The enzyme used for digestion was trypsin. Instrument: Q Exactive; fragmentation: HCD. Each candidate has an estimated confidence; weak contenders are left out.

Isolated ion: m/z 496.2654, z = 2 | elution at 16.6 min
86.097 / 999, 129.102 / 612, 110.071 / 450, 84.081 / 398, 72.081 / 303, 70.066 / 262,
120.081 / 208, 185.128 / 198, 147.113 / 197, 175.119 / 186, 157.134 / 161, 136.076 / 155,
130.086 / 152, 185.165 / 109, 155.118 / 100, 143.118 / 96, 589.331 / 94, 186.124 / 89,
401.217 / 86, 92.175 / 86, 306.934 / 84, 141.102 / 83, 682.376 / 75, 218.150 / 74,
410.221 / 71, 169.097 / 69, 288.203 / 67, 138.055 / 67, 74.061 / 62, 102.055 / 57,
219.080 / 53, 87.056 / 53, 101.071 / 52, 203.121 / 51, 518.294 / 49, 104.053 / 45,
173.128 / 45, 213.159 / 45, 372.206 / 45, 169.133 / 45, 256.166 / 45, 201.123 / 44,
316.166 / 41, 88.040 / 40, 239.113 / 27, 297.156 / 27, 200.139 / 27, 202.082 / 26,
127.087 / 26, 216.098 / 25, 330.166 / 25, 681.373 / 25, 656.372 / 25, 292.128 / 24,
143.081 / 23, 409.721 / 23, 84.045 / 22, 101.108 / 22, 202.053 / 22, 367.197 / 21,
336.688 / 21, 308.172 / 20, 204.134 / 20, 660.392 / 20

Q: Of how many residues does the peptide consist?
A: Its length is 9 residues.

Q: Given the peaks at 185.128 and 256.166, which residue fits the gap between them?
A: They sit 71.038 apart, and that matches alanine (A) (residue mass 71.037).

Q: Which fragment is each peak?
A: imm(T) (74.061), imm(E-H2O) (84.045), imm(L/I) (86.097), imm(E) (102.055), imm(M) (104.053), a2 (157.134), y1 (175.119), b2 (185.128), b3 (256.166), y2 (288.203), y4 (518.294), y5 (589.331)

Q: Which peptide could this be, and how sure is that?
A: LAAM(ox)ATELR - firm, 99%

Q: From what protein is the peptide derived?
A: 3-phosphoshikimate 1-carboxyvinyltransferase (aroA, B6EIX8), residues 347 to 355.

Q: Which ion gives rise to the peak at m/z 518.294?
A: The peak at m/z 518.294 comes from y4, that is, the last 4 residues (TELR), charge 1+.

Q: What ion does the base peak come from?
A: At m/z 86.097 the ion is imm(L/I), which denotes the immonium ion of leucine or isoleucine.

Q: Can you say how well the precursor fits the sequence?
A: Calc. m/z 496.2657, error -0.6 ppm.